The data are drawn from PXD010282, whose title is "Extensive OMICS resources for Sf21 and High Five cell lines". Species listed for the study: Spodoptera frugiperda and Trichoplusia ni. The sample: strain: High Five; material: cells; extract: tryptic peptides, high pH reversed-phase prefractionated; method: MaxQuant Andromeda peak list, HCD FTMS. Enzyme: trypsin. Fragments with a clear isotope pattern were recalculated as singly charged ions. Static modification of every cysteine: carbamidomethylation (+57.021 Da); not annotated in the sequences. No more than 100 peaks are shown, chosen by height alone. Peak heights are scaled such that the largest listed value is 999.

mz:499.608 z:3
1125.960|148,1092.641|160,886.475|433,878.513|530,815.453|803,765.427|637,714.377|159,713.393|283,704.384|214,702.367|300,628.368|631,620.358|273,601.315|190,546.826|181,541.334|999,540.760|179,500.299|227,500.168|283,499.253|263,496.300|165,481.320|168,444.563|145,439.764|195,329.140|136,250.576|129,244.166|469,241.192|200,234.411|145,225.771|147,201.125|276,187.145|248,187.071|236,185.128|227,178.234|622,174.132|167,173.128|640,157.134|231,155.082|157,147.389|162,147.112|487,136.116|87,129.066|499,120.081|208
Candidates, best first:
1. AGEFTILHSPPSLK	confident
Calculated monoisotopic mass: 1495.8035 Da
Share of listed intensity explained: 53%
Cleavages seen: 10 of 13
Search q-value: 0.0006
Source protein: Renin receptor (LOC113496332, A0A7E5VSQ5)
Location: 22-35
Observed mass: 1495.802 Da
Matched peaks:
147.112,y1
541.334,y5
628.368,y6
765.427,y7
878.513,y8
439.764,y8^2
496.300,y9^2
1092.641,y10
546.826,y10^2
620.358,y11^2
713.393,y13^2
129.066,b2
704.384,y13-H2O^2
714.377,b7-H2O
173.128,internal SL-CO
187.071,internal GE
201.125,internal SL
120.081,imm F
174.132,internal SL-CO 13C